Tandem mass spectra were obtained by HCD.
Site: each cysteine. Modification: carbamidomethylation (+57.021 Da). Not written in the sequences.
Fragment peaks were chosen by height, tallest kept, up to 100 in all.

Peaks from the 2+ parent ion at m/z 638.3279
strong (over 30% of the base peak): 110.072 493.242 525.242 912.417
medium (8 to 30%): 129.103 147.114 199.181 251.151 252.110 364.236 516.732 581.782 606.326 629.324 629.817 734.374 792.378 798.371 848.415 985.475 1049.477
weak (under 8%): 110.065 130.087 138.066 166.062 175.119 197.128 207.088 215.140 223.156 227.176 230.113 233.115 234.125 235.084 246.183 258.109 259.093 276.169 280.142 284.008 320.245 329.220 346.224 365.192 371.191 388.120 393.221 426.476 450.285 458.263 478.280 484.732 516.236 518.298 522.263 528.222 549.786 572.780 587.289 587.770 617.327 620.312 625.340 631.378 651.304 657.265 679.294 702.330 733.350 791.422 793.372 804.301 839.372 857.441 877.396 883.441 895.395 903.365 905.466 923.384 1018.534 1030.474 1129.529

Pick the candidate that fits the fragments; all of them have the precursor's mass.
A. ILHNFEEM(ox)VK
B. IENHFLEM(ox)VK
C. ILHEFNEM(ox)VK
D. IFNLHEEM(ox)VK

A, ILHNFEEM(ox)VK. Match counts for b and y ions: 17 for A, 8 for B, 13 for C and 10 for D.

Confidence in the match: 99%
Ion assignments: Imm-H = 110.072; y1-H2O = 129.103; y1-NH3 = 130.087; y1 = 147.114; a2 = 199.181; int LH-CO = 223.156; b2 = 227.176; y2 = 246.183; int LH = 251.151; int HN = 252.110; int EE = 259.093; y3-CH4SO = 329.220; b3-H2O = 346.224; b3 = 364.236; int LHN = 365.192; y3 = 393.221; a4 = 450.285; y4-CH4SO = 458.263; b4 = 478.280; y8-CH4SO 2+ = 493.242; y8-H2O 2+ = 516.236; y8-NH3 2+ = 516.732; y4 = 522.263; y8 2+ = 525.242; int HNFE = 528.222; y9-CH4SO 2+ = 549.786; y9-H2O 2+ = 572.780; y9 2+ = 581.782; precursor-CH4SO 2+ = 606.326; b5 = 625.340; precursor-H2O 2+ = 629.324; precursor-NH3 2+ = 629.817; y5 = 651.304; y6-CH4SO = 734.374; y6 = 798.371; y7-CH4SO = 848.415; b7 = 883.441; y7-NH3 = 895.395; y7 = 912.417; y8-CH4SO = 985.475; b8 = 1030.474; y8 = 1049.477; b9 = 1129.529